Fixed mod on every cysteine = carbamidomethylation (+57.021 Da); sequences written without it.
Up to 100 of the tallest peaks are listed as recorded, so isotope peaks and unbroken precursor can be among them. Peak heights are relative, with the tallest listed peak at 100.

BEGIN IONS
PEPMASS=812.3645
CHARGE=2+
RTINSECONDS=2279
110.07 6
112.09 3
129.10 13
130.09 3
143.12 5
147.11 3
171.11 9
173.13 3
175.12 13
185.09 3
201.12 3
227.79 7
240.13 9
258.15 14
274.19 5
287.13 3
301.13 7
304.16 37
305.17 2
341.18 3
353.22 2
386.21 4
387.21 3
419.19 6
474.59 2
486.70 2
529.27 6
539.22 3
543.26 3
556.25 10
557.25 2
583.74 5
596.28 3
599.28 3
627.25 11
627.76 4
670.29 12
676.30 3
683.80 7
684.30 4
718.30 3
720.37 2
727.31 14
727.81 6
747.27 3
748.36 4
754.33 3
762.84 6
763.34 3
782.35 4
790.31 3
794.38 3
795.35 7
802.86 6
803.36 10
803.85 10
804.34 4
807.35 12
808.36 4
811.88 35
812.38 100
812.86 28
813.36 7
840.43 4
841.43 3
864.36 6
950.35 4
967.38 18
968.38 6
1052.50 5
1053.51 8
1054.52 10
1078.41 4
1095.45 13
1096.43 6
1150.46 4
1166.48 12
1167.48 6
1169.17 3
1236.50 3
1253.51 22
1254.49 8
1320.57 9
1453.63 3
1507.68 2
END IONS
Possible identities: {"VASLSAQCHNHDER": "99%"}
PTMs: only the fixed ones
Molecular formula: C64H102N24O24S
Share of listed intensity explained: 49%
Backbone bonds with an ion: 13 of 13
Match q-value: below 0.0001
Protein: SUN domain-containing protein 1 (Sun1, Q9D666)
Residues: 494-507
Organism: Mus musculus
Neutral mass: 1622.714 Da
Fragment ions: 110.07 [H immonium], 112.09 [R-NH3 immonium], 143.12 [a2], 171.11 [b2], 173.13 [internal-SL-CO], 175.12 [y1], 201.12 [internal-SL], 240.13 [b3-H2O], 258.15 [b3], 287.13 [y2-NH3], 304.16 [y2], 305.17 [y2 13C], 353.22 [b4-H2O], 419.19 [y3], 539.22 [y4-NH3], 556.25 [y4], 557.25 [y4 13C], 583.74 [y9(2+)], 627.25 [y10(2+)], 627.76 [y10(2+) 13C], 670.29 [y5], 683.80 [y11(2+)], 684.30 [y11(2+) 13C], 718.30 [y12-H2O(2+)], 727.31 [y12(2+)], 727.81 [y12(2+) 13C], 754.33 [y13-NH3(2+)], 762.84 [y13(2+)], 763.34 [y13(2+) 13C], 790.31 [y6-NH3], 803.36 [prec-H2O(2+)], 807.35 [y6], 808.36 [y6 13C], 950.35 [y7-NH3], 967.38 [y7], 968.38 [y7 13C], 1078.41 [y8-NH3], 1095.45 [y8], 1166.48 [y9], 1167.48 [y9 13C], 1253.51 [y10], 1320.57 [b12], 1453.63 [y12]

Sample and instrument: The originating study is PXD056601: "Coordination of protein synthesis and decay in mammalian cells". This one is from Mus musculus. The protease here was trypsin. Spectra were acquired by HCD fragmentation; the instrument was Orbitrap Exploris 480.